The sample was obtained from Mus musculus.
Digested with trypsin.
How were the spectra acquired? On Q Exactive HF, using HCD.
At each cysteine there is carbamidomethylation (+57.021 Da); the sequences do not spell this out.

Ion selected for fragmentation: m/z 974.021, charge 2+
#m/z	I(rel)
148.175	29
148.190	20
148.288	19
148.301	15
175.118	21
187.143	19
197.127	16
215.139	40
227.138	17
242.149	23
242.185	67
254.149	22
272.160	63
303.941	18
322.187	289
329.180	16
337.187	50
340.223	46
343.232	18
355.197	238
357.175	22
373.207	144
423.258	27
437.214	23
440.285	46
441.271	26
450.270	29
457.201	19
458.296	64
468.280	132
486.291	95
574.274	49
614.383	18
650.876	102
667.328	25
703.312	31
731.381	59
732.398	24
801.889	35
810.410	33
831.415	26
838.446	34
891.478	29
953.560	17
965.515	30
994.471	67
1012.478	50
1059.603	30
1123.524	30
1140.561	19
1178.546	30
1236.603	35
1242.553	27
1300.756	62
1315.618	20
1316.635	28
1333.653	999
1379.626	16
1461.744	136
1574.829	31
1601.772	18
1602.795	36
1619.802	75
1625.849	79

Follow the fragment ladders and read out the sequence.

A precursor at m/z 974.021 with charge 2+ means a neutral mass of 1946.027 Da.

y ladder as read from the C-terminus, with water plus a proton (19.018) as the base:
y1 175.118: +156.100 = R
y2 322.187: +147.069 = F
y3 437.214: +115.027 = D
y4 574.274: +137.060 = H
y5 703.312: +129.038 = E
y6 831.415: +128.103 = K
y7 994.471: +163.056 = Y
y8 1123.524: +129.053 = E
y9 1236.603: +113.079 = L/I
y10 1333.653: +97.050 = P
y11 1461.744: +128.091 = K
y12 1574.829: +113.085 = L/I
Subtract the last y ion from the whole peptide (MH+): 372.21 = residues left unassigned

Beginning at a proton (1.007), read the b ions from the N-terminus:
b 272.160: +271.153 = residues left unassigned
b 373.207: +101.047 = T
b 486.291: +113.084 = L/I
b 614.383: +128.092 = K
b 953.560: +339.177 = residues left unassigned
b 1625.849: +672.289 = residues left unassigned
Spacing between the final b ion and MH+ minus water: 303.18 = a mass that would fit F + R

These singly charged ions give only part of the sequence: [271.153 Da]TLKPLEYKEHDFR. Leu and Ile weigh the same, so both are written L.

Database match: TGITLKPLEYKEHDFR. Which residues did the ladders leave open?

The gap of 271.153 is TGI, calculated 271.153.
Whole peptide: calculated 1946.026 Da, measured 1946.027.

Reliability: secure
Peak assignments: 175.118 [y1], 187.143 [IT-CO internal], 197.127 [IT-H2O internal], 215.139 [IT internal], 242.185 [LK internal], 254.149 [b3-H2O], 272.160 [b3], 322.187 [y2], 343.232 [TLK internal], 355.197 [b4-H2O], 373.207 [b4], 437.214 [y3], 440.285 [TLKP internal], 458.296 [a5], 468.280 [b5-H2O], 486.291 [b5], 574.274 [y4], 614.383 [b6], 667.328 [y10(2+)], 703.312 [y5], 731.381 [y11(2+)], 831.415 [y6], 838.446 [y13(2+)], 953.560 [b9], 965.515 [parent-NH3(2+)], 994.471 [y7], 1123.524 [y8], 1236.603 [y9], 1316.635 [y10-NH3], 1333.653 [y10], 1461.744 [y11], 1574.829 [y12], 1625.849 [b14]